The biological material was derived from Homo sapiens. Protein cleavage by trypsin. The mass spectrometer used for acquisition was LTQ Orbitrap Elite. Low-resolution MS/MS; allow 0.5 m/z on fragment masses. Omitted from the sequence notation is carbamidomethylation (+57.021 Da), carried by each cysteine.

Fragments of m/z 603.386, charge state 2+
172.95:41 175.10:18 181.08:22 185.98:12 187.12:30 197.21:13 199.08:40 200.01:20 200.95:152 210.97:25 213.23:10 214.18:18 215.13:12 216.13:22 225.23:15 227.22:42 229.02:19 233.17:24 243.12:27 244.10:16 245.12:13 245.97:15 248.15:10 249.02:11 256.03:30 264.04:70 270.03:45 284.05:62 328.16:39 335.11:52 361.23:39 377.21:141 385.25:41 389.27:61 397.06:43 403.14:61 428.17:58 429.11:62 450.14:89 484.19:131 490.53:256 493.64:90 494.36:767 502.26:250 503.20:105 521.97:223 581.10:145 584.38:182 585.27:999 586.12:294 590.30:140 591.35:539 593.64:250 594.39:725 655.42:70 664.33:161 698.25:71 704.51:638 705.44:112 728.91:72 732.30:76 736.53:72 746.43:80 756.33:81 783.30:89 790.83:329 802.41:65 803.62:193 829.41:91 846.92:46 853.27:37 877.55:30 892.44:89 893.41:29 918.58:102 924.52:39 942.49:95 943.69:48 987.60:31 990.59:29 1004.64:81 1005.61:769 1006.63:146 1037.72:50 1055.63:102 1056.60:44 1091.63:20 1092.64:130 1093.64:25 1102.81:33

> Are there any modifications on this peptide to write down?
Yes, modified as follows: a SILAC label on K11.

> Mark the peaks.
m/z 200.95: b2
m/z 270.03: b3-H2O
m/z 377.21: y3
m/z 385.25: b4-H2O
m/z 403.14: b4
m/z 484.19: b5-H2O
m/z 490.53: y4
m/z 494.36: y9-H2O++
m/z 502.26: b5
m/z 503.20: b5 M+1
m/z 591.35: y5
m/z 594.39: precursor-H2O++
m/z 698.25: b7-H2O
m/z 704.51: y6
m/z 705.44: y6 M+1
m/z 803.62: y7
m/z 829.41: b8
m/z 918.58: y8
m/z 924.52: b9-H2O
m/z 942.49: b9
m/z 943.69: b9 M+1
m/z 987.60: y9-H2O
m/z 1005.61: y9
m/z 1006.63: y9 M+1
m/z 1055.63: b10
m/z 1056.60: b10 M+1
m/z 1092.64: y10
m/z 1093.64: y10 M+1

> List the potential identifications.
LSSDVLTLLIK[+4.0251]
Posterior probability: 99%